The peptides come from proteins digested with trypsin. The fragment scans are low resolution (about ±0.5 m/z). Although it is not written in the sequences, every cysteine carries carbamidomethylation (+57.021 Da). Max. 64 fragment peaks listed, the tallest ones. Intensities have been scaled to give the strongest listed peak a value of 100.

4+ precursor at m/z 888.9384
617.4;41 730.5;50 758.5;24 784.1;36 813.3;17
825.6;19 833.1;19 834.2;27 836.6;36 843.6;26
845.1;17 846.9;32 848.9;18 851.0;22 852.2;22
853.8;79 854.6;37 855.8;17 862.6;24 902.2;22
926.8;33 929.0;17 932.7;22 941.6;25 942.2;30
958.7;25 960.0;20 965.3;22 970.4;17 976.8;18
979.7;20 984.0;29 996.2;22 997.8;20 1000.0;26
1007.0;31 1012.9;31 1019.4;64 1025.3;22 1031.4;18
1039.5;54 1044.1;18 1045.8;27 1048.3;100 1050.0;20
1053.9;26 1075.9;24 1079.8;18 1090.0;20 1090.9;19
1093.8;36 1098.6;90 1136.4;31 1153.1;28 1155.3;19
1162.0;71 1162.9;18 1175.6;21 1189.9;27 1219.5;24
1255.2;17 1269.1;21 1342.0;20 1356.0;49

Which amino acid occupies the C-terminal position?
K, lysine.

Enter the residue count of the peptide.
It has 33 residues.

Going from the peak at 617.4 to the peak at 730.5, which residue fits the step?
The gap comes to 113.1. The residue that fits is leucine or isoleucine (L/I), residue mass 113.1.

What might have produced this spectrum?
{"GITNLCVIGGDGSLTGADTFRSEWSDLLNDLQK": "firm"}

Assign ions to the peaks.
617.4 is y5, 730.5 is y6, 843.6 is y7, 958.7 is y8, 1045.8 is y9, 984.0 is y16^2+, 1048.3 is y18^2+, 1098.6 is y19^2+, 1155.3 is y20^2+, 1342.0 is y25^2+, 902.2 is b19^2+, 1053.9 is b21^2+, 1162.0 is b23^2+, 1356.0 is b26^2+, 941.6 is y8-NH3, 758.5 is b7 or b16^2+, 926.8 is y15^2+ or y26-H2O^3+

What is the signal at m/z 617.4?
The identity of the m/z 617.4 peak is y5: the last 5 residues (NDLQK), charge 1+.

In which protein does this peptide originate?
ATP-dependent 6-phosphofructokinase, muscle type (Pfkm, P47857, Mus musculus), residues 109 to 141 (other genes whose proteins hold it: 1).

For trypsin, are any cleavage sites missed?
1 in total, after R21.

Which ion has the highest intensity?
mz=1048.3; ion=y18^2+; description=the last 18 residues (GADTFRSEWSDLLNDLQK), charge 2+